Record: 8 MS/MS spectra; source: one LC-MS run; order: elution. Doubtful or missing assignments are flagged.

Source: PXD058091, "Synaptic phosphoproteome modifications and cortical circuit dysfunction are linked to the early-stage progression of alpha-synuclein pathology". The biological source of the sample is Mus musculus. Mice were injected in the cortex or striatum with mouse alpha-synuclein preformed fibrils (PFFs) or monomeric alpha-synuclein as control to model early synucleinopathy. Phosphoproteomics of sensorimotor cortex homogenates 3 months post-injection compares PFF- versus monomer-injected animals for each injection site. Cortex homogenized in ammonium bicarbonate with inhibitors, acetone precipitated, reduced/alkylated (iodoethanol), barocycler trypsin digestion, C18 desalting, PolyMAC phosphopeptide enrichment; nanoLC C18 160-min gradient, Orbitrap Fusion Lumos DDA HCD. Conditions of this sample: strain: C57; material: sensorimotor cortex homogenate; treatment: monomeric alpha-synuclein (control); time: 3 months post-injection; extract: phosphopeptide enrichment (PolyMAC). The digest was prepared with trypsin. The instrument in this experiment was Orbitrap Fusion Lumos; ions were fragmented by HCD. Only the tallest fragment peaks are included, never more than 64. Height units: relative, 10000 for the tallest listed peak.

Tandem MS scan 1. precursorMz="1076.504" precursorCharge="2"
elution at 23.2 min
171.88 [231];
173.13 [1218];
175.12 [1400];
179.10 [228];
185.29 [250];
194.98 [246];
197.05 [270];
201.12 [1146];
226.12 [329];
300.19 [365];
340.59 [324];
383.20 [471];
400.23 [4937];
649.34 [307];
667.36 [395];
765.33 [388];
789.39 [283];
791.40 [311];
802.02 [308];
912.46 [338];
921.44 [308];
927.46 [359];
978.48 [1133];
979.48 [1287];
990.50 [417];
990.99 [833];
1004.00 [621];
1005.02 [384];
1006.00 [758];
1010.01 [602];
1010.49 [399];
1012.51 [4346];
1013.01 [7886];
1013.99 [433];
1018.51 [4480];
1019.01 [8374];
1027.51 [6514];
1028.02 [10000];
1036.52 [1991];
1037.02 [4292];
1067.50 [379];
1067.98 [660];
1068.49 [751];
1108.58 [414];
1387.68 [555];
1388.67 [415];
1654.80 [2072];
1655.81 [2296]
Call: TVVSSGSAAGEGEVRPST(+79.97)PQR - 80% / TVVSSGSAAGEGEVRPS(+79.97)TPQR - 10%
The site of the modification is ambiguous.
Protein's organism: Mus musculus
Measured neutral mass: 2150.993 Da
Assignments under the best match:
171.88 [231] <?>;
173.13 [1218] <a2>;
175.12 [1400] <y1>;
179.10 [228] <?>;
185.29 [250] <?>;
194.98 [246] <?>;
197.05 [270] <?>;
201.12 [1146] <b2>;
226.12 [329] <?>;
300.19 [365] <b3>;
340.59 [324] <?>;
383.20 [471] <y3-NH3>;
400.23 [4937] <y3>;
649.34 [307] <?>;
667.36 [395] <y6-H3PO4>;
765.33 [388] <y6>;
789.39 [283] <?>;
791.40 [311] <?>;
802.02 [308] <?>;
912.46 [338] <?>;
921.44 [308] <y7>;
927.46 [359] <y19-H3PO4 2+>;
978.48 [1133] <?>;
979.48 [1287] <?>;
990.50 [417] <?>;
990.99 [833] <?>;
1004.00 [621] <?>;
1005.02 [384] <?>;
1006.00 [758] <?>;
1010.01 [602] <?>;
1010.49 [399] <?>;
1012.51 [4346] <?>;
1013.01 [7886] <?>;
1013.99 [433] <?>;
1018.51 [4480] <?>;
1019.01 [8374] <?>;
1027.51 [6514] <prec-H3PO4 2+>;
1028.02 [10000] <prec-H3PO4 2+ 13C>;
1036.52 [1991] <?>;
1037.02 [4292] <?>;
1067.50 [379] <prec-H2O 2+>;
1067.98 [660] <prec-NH3 2+>;
1068.49 [751] <?>;
1108.58 [414] <y10-H3PO4>;
1387.68 [555] <b15>;
1388.67 [415] <?>;
1654.80 [2072] <b18-H3PO4>;
1655.81 [2296] <b18-H3PO4 13C>

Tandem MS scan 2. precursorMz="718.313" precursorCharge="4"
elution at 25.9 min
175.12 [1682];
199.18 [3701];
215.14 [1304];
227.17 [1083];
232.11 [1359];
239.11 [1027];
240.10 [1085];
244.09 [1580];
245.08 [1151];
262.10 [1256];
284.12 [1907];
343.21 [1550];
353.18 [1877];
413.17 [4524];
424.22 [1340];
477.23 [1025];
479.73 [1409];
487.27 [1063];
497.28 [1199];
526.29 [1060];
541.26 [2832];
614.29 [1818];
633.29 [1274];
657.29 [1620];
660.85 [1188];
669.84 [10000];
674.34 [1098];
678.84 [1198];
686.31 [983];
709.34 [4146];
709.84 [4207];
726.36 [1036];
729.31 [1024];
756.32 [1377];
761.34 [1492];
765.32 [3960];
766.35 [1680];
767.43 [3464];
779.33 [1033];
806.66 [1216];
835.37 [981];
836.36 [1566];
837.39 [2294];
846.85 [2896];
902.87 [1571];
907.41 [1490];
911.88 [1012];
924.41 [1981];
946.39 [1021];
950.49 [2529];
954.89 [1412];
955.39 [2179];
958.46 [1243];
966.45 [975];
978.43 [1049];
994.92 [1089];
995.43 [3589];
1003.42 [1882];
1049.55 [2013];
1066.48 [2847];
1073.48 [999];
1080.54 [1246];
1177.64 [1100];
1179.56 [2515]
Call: LLKPGEEPSEYT(+79.97)DEEDTKDHSKQD - 90%
Backbone bonds with an ion: 8 of 23
Protein's organism: Mus musculus
Measured neutral mass: 2869.223 Da
Assignments:
175.12 [1682] <?>;
199.18 [3701] <a2>;
215.14 [1304] <?>;
227.17 [1083] <b2>;
232.11 [1359] <?>;
239.11 [1027] <?>;
240.10 [1085] <?>;
244.09 [1580] <y2-H2O>;
245.08 [1151] <y2-NH3>;
262.10 [1256] <y2>;
284.12 [1907] <int PGE>;
343.21 [1550] <?>;
353.18 [1877] <?>;
413.17 [4524] <int PGEE>;
424.22 [1340] <?>;
477.23 [1025] <y4>;
479.73 [1409] <y8 2+>;
487.27 [1063] <?>;
497.28 [1199] <?>;
526.29 [1060] <?>;
541.26 [2832] <?>;
614.29 [1818] <y5>;
633.29 [1274] <?>;
657.29 [1620] <y11-H2O 2+>;
660.85 [1188] <?>;
669.84 [10000] <?>;
674.34 [1098] <?>;
678.84 [1198] <?>;
686.31 [983] <?>;
709.34 [4146] <?>;
709.84 [4207] <?>;
726.36 [1036] <?>;
729.31 [1024] <y6>;
756.32 [1377] <?>;
761.34 [1492] <?>;
765.32 [3960] <y13-H3PO4 2+>;
766.35 [1680] <?>;
767.43 [3464] <b7>;
779.33 [1033] <?>;
806.66 [1216] <?>;
835.37 [981] <?>;
836.36 [1566] <?>;
837.39 [2294] <?>;
846.85 [2896] <y14-H3PO4 2+>;
902.87 [1571] <?>;
907.41 [1490] <?>;
911.88 [1012] <?>;
924.41 [1981] <?>;
946.39 [1021] <?>;
950.49 [2529] <?>;
954.89 [1412] <y16-H3PO4 2+>;
955.39 [2179] <y16-H3PO4 2+ 13C>;
958.46 [1243] <y8>;
966.45 [975] <?>;
978.43 [1049] <?>;
994.92 [1089] <?>;
995.43 [3589] <?>;
1003.42 [1882] <y17-H3PO4 2+>;
1049.55 [2013] <?>;
1066.48 [2847] <?>;
1073.48 [999] <y9>;
1080.54 [1246] <?>;
1177.64 [1100] <?>;
1179.56 [2515] <?>

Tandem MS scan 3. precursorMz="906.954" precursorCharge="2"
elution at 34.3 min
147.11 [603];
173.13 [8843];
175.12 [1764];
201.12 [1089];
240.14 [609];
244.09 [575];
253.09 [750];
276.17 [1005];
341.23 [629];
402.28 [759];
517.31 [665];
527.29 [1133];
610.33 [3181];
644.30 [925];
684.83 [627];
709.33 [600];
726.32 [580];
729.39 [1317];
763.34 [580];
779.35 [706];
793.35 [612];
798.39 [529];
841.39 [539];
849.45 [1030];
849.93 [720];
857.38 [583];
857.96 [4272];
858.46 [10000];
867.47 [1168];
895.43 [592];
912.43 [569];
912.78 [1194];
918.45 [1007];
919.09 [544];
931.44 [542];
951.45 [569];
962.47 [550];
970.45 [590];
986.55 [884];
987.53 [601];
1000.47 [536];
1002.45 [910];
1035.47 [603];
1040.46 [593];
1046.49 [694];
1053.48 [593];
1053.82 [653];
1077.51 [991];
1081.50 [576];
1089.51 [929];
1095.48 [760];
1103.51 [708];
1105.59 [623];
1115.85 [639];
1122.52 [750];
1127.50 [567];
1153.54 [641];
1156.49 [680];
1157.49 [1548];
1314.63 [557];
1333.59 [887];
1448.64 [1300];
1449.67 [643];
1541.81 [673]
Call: ALRPGDLPPS(+79.97)PDDVKR - 90%
Backbone bonds with an ion: 6 of 15
Protein's organism: Mus musculus
Measured neutral mass: 1811.893 Da
Assignments:
147.11 [603] <?>;
173.13 [8843] <?>;
175.12 [1764] <y1>;
201.12 [1089] <?>;
240.14 [609] <?>;
244.09 [575] <?>;
253.09 [750] <?>;
276.17 [1005] <?>;
341.23 [629] <b3>;
402.28 [759] <y3>;
517.31 [665] <y4>;
527.29 [1133] <?>;
610.33 [3181] <b6>;
644.30 [925] <?>;
684.83 [627] <?>;
709.33 [600] <?>;
726.32 [580] <?>;
729.39 [1317] <y6>;
763.34 [580] <?>;
779.35 [706] <?>;
793.35 [612] <?>;
798.39 [529] <?>;
841.39 [539] <?>;
849.45 [1030] <?>;
849.93 [720] <?>;
857.38 [583] <?>;
857.96 [4272] <prec-H3PO4 2+>;
858.46 [10000] <?>;
867.47 [1168] <?>;
895.43 [592] <?>;
912.43 [569] <?>;
912.78 [1194] <?>;
918.45 [1007] <?>;
919.09 [544] <?>;
931.44 [542] <?>;
951.45 [569] <?>;
962.47 [550] <?>;
970.45 [590] <?>;
986.55 [884] <b10-H3PO4>;
987.53 [601] <?>;
1000.47 [536] <?>;
1002.45 [910] <?>;
1035.47 [603] <?>;
1040.46 [593] <?>;
1046.49 [694] <?>;
1053.48 [593] <?>;
1053.82 [653] <?>;
1077.51 [991] <?>;
1081.50 [576] <?>;
1089.51 [929] <?>;
1095.48 [760] <?>;
1103.51 [708] <?>;
1105.59 [623] <y10-H3PO4>;
1115.85 [639] <?>;
1122.52 [750] <?>;
1127.50 [567] <?>;
1153.54 [641] <?>;
1156.49 [680] <?>;
1157.49 [1548] <?>;
1314.63 [557] <?>;
1333.59 [887] <?>;
1448.64 [1300] <?>;
1449.67 [643] <?>;
1541.81 [673] <?>

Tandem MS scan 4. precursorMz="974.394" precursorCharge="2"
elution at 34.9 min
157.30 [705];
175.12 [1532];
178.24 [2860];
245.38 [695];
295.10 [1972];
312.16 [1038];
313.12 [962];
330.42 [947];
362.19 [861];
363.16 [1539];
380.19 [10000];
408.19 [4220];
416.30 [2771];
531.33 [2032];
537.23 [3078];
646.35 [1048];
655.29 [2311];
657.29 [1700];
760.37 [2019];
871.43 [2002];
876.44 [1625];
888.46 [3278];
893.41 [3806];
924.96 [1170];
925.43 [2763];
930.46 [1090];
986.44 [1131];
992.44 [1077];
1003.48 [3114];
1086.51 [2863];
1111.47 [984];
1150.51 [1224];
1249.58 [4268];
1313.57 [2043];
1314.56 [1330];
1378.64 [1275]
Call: (-17.03)-QNS(+79.97)LEYM(+15.99)DQNDDRLK - 99%
Backbone bonds with an ion: 7 of 14
Protein's organism: Mus musculus
Measured neutral mass: 1946.773 Da
Assignments:
157.30 [705] <?>;
175.12 [1532] <?>;
178.24 [2860] <?>;
245.38 [695] <?>;
295.10 [1972] <b3-H3PO4>;
312.16 [1038] <?>;
313.12 [962] <?>;
330.42 [947] <?>;
362.19 [861] <?>;
363.16 [1539] <?>;
380.19 [10000] <?>;
408.19 [4220] <b4-H3PO4>;
416.30 [2771] <y3>;
531.33 [2032] <y4>;
537.23 [3078] <b5-H3PO4>;
646.35 [1048] <y5>;
655.29 [2311] <?>;
657.29 [1700] <y10 2+>;
760.37 [2019] <?>;
871.43 [2002] <y7-NH3>;
876.44 [1625] <?>;
888.46 [3278] <y7>;
893.41 [3806] <?>;
924.96 [1170] <?>;
925.43 [2763] <?>;
930.46 [1090] <?>;
986.44 [1131] <y8-NH3>;
992.44 [1077] <?>;
1003.48 [3114] <y8>;
1086.51 [2863] <y9-CH4SO>;
1111.47 [984] <?>;
1150.51 [1224] <y9>;
1249.58 [4268] <y10-CH4SO>;
1313.57 [2043] <y10>;
1314.56 [1330] <?>;
1378.64 [1275] <?>

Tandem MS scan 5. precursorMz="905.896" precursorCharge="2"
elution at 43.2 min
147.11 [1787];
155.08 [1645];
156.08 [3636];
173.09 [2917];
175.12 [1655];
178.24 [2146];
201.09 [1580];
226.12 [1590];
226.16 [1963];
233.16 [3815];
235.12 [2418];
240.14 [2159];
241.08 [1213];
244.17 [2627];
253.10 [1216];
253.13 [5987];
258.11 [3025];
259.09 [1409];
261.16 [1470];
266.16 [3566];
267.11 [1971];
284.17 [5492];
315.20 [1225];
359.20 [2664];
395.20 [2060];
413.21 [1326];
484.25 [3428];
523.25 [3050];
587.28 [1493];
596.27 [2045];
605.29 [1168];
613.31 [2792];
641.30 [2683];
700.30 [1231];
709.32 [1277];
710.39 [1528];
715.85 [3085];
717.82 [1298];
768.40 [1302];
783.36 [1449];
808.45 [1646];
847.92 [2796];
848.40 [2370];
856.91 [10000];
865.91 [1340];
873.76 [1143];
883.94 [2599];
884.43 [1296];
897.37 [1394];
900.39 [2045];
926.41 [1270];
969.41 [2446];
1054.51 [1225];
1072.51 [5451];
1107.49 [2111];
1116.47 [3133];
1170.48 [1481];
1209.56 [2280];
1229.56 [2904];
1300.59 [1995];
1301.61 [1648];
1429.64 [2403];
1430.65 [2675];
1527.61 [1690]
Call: FLQDHGSDS(+79.97)FLAEHK - 90% / FLQDHGS(+79.97)DSFLAEHK - 10%
The site of the modification is ambiguous.
Backbone bonds with an ion: 6 of 14
Protein's organism: Mus musculus
Measured neutral mass: 1809.777 Da
Assignments under the best match:
147.11 [1787] <y1>;
155.08 [1645] <?>;
156.08 [3636] <?>;
173.09 [2917] <int AE-CO>;
175.12 [1655] <?>;
178.24 [2146] <?>;
201.09 [1580] <int AE>;
226.12 [1590] <?>;
226.16 [1963] <?>;
233.16 [3815] <a2>;
235.12 [2418] <?>;
240.14 [2159] <?>;
241.08 [1213] <?>;
244.17 [2627] <?>;
253.10 [1216] <?>;
253.13 [5987] <?>;
258.11 [3025] <?>;
259.09 [1409] <?>;
261.16 [1470] <b2>;
266.16 [3566] <?>;
267.11 [1971] <int EH>;
284.17 [5492] <y2>;
315.20 [1225] <?>;
359.20 [2664] <?>;
395.20 [2060] <y3-H2O>;
413.21 [1326] <y3>;
484.25 [3428] <y4>;
523.25 [3050] <?>;
587.28 [1493] <?>;
596.27 [2045] <?>;
605.29 [1168] <y11-H3PO4 2+>;
613.31 [2792] <a5>;
641.30 [2683] <b5>;
700.30 [1231] <?>;
709.32 [1277] <?>;
710.39 [1528] <?>;
715.85 [3085] <?>;
717.82 [1298] <?>;
768.40 [1302] <?>;
783.36 [1449] <y14-H3PO4 2+>;
808.45 [1646] <?>;
847.92 [2796] <?>;
848.40 [2370] <?>;
856.91 [10000] <prec-H3PO4 2+>;
865.91 [1340] <?>;
873.76 [1143] <?>;
883.94 [2599] <?>;
884.43 [1296] <?>;
897.37 [1394] <?>;
900.39 [2045] <?>;
926.41 [1270] <?>;
969.41 [2446] <b9-H3PO4>;
1054.51 [1225] <?>;
1072.51 [5451] <y10-H3PO4>;
1107.49 [2111] <?>;
1116.47 [3133] <b10-H3PO4>;
1170.48 [1481] <y10>;
1209.56 [2280] <y11-H3PO4>;
1229.56 [2904] <b11-H3PO4>;
1300.59 [1995] <b12-H3PO4>;
1301.61 [1648] <?>;
1429.64 [2403] <b13-H3PO4>;
1430.65 [2675] <b13-H3PO4 13C>;
1527.61 [1690] <b13>

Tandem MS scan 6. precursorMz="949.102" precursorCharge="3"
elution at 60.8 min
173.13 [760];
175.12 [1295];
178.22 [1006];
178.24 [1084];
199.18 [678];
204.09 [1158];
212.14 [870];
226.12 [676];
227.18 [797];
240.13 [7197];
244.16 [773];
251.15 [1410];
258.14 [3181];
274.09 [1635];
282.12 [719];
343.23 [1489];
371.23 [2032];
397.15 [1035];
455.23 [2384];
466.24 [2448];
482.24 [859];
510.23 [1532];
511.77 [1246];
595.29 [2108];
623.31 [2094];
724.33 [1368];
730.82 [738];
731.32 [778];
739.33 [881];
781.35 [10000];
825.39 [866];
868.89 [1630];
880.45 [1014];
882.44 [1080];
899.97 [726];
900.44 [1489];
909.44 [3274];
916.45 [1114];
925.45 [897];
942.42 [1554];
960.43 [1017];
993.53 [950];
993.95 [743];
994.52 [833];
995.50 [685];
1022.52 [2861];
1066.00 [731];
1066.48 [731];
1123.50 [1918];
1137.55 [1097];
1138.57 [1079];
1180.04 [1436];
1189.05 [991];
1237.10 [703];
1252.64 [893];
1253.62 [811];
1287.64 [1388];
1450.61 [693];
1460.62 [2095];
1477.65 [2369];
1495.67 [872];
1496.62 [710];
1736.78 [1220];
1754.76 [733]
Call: GSIILDSGHLSTASSS(+79.97)DDLKGEEGSFR - 40% / GSIILDSGHLSTASS(+79.97)SDDLKGEEGSFR - 30% / GSIILDSGHLSTAS(+79.97)SSDDLKGEEGSFR - 20%
The site of the modification is ambiguous.
Protein's organism: Mus musculus
Measured neutral mass: 2844.284 Da
Assignments under the best match:
173.13 [760] <?>;
175.12 [1295] <y1>;
178.22 [1006] <?>;
178.24 [1084] <?>;
199.18 [678] <int II-CO>;
204.09 [1158] <?>;
212.14 [870] <?>;
226.12 [676] <?>;
227.18 [797] <int II>;
240.13 [7197] <b3-H2O>;
244.16 [773] <?>;
251.15 [1410] <int HL>;
258.14 [3181] <b3>;
274.09 [1635] <?>;
282.12 [719] <int SGH>;
343.23 [1489] <a4>;
371.23 [2032] <b4>;
397.15 [1035] <int DSGH>;
455.23 [2384] <y8 2+>;
466.24 [2448] <y4>;
482.24 [859] <?>;
510.23 [1532] <?>;
511.77 [1246] <y9 2+>;
595.29 [2108] <y5>;
623.31 [2094] <?>;
724.33 [1368] <y6>;
730.82 [738] <?>;
731.32 [778] <?>;
739.33 [881] <?>;
781.35 [10000] <y7>;
825.39 [866] <?>;
868.89 [1630] <?>;
880.45 [1014] <b9>;
882.44 [1080] <?>;
899.97 [726] <?>;
900.44 [1489] <?>;
909.44 [3274] <y8>;
916.45 [1114] <prec-H3PO4 3+>;
925.45 [897] <?>;
942.42 [1554] <?>;
960.43 [1017] <?>;
993.53 [950] <b10>;
993.95 [743] <?>;
994.52 [833] <?>;
995.50 [685] <?>;
1022.52 [2861] <y9>;
1066.00 [731] <?>;
1066.48 [731] <?>;
1123.50 [1918] <?>;
1137.55 [1097] <y10>;
1138.57 [1079] <?>;
1180.04 [1436] <?>;
1189.05 [991] <y23-H3PO4 2+>;
1237.10 [703] <?>;
1252.64 [893] <b13>;
1253.62 [811] <?>;
1287.64 [1388] <?>;
1450.61 [693] <?>;
1460.62 [2095] <?>;
1477.65 [2369] <?>;
1495.67 [872] <y14-H3PO4>;
1496.62 [710] <?>;
1736.78 [1220] <?>;
1754.76 [733] <?>

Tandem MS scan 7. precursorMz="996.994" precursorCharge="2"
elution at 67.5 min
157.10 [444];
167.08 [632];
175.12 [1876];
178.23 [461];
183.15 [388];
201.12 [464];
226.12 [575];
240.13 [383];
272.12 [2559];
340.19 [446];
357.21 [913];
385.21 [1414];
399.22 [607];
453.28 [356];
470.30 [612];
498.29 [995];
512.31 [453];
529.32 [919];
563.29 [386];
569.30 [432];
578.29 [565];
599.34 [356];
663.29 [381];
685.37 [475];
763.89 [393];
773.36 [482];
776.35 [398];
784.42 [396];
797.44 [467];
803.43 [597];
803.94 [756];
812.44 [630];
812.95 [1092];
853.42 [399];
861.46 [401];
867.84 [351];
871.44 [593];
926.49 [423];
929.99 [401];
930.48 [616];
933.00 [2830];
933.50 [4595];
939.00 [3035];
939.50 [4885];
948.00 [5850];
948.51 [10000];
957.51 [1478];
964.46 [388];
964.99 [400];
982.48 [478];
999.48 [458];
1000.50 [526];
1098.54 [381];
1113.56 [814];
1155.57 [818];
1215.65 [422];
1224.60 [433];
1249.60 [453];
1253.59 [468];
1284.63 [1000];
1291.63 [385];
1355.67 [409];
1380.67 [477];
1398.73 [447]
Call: GVDLLLEGVQGESS(+79.97)PTRR - 70% / GVDLLLEGVQGES(+79.97)SPTRR - 25%
The site of the modification is ambiguous.
Protein's organism: Mus musculus
Measured neutral mass: 1991.973 Da
Assignments under the best match:
157.10 [444] <b2>;
167.08 [632] <?>;
175.12 [1876] <y1>;
178.23 [461] <?>;
183.15 [388] <?>;
201.12 [464] <?>;
226.12 [575] <?>;
240.13 [383] <?>;
272.12 [2559] <b3>;
340.19 [446] <?>;
357.21 [913] <a4>;
385.21 [1414] <b4>;
399.22 [607] <int LEGV>;
453.28 [356] <?>;
470.30 [612] <a5>;
498.29 [995] <b5>;
512.31 [453] <?>;
529.32 [919] <y4>;
563.29 [386] <?>;
569.30 [432] <?>;
578.29 [565] <y11-H3PO4 2+>;
599.34 [356] <?>;
663.29 [381] <?>;
685.37 [475] <y6-H3PO4>;
763.89 [393] <?>;
773.36 [482] <?>;
776.35 [398] <?>;
784.42 [396] <?>;
797.44 [467] <b8>;
803.43 [597] <?>;
803.94 [756] <?>;
812.44 [630] <y15-H3PO4 2+>;
812.95 [1092] <y15-H3PO4 2+ 13C>;
853.42 [399] <?>;
861.46 [401] <?>;
867.84 [351] <?>;
871.44 [593] <y8-H3PO4>;
926.49 [423] <?>;
929.99 [401] <?>;
930.48 [616] <?>;
933.00 [2830] <?>;
933.50 [4595] <?>;
939.00 [3035] <?>;
939.50 [4885] <?>;
948.00 [5850] <prec-H3PO4 2+>;
948.51 [10000] <prec-H3PO4 2+ 13C>;
957.51 [1478] <?>;
964.46 [388] <?>;
964.99 [400] <?>;
982.48 [478] <?>;
999.48 [458] <y9-H3PO4>;
1000.50 [526] <?>;
1098.54 [381] <?>;
1113.56 [814] <?>;
1155.57 [818] <y11-H3PO4>;
1215.65 [422] <?>;
1224.60 [433] <?>;
1249.60 [453] <?>;
1253.59 [468] <?>;
1284.63 [1000] <y12-H3PO4>;
1291.63 [385] <?>;
1355.67 [409] <?>;
1380.67 [477] <?>;
1398.73 [447] <?>

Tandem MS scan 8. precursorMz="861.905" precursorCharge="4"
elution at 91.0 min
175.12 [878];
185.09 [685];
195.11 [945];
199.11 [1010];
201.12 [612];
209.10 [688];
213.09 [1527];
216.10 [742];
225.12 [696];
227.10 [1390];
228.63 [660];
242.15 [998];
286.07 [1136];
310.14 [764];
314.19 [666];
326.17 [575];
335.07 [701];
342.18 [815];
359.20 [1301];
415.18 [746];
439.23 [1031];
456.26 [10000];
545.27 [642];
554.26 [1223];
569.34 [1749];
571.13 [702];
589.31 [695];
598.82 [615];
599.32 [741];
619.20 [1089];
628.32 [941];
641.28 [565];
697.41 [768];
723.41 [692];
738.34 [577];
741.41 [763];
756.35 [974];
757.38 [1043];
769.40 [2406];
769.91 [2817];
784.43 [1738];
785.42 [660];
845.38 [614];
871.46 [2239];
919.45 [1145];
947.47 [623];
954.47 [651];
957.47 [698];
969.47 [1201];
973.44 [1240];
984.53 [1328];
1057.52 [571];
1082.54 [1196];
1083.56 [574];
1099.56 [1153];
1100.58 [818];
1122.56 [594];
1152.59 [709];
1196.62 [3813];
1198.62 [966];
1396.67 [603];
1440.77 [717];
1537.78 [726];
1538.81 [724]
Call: LQC(+57.02)DVEDIIT(+79.97)PEPETSPPFPDLSSQLPPSR - 50% / LQC(+57.02)DVEDIITPEPETS(+79.97)PPFPDLSSQLPPSR - 35% / LQC(+57.02)DVEDIITPEPET(+79.97)SPPFPDLSSQLPPSR - 5%
The site of the modification is ambiguous.
Protein's organism: Mus musculus
Measured neutral mass: 3443.591 Da
Assignments under the best match:
175.12 [878] <y1>;
185.09 [685] <int SP>;
195.11 [945] <int PP>;
199.11 [1010] <int PE-CO>;
201.12 [612] <int LS>;
209.10 [688] <?>;
213.09 [1527] <int PD>;
216.10 [742] <int SQ>;
225.12 [696] <b2-NH3>;
227.10 [1390] <int PE>;
228.63 [660] <y4 2+>;
242.15 [998] <b2>;
286.07 [1136] <?>;
310.14 [764] <?>;
314.19 [666] <?>;
326.17 [575] <int PDL>;
335.07 [701] <?>;
342.18 [815] <y3-NH3>;
359.20 [1301] <y3>;
415.18 [746] <int PETS>;
439.23 [1031] <y4-NH3>;
456.26 [10000] <y4>;
545.27 [642] <?>;
554.26 [1223] <int PPFPD>;
569.34 [1749] <y5>;
571.13 [702] <?>;
589.31 [695] <?>;
598.82 [615] <y11 2+>;
599.32 [741] <y11 2+ 13C>;
619.20 [1089] <?>;
628.32 [941] <?>;
641.28 [565] <?>;
697.41 [768] <y6>;
723.41 [692] <?>;
738.34 [577] <?>;
741.41 [763] <?>;
756.35 [974] <?>;
757.38 [1043] <?>;
769.40 [2406] <y14 2+>;
769.91 [2817] <y14 2+ 13C>;
784.43 [1738] <y7>;
785.42 [660] <?>;
845.38 [614] <?>;
871.46 [2239] <y8>;
919.45 [1145] <y17-NH3 2+>;
947.47 [623] <?>;
954.47 [651] <?>;
957.47 [698] <?>;
969.47 [1201] <?>;
973.44 [1240] <b8>;
984.53 [1328] <y9>;
1057.52 [571] <?>;
1082.54 [1196] <y10-NH3>;
1083.56 [574] <?>;
1099.56 [1153] <y10>;
1100.58 [818] <?>;
1122.56 [594] <?>;
1152.59 [709] <?>;
1196.62 [3813] <y11>;
1198.62 [966] <?>;
1396.67 [603] <?>;
1440.77 [717] <y13>;
1537.78 [726] <y14>;
1538.81 [724] <?>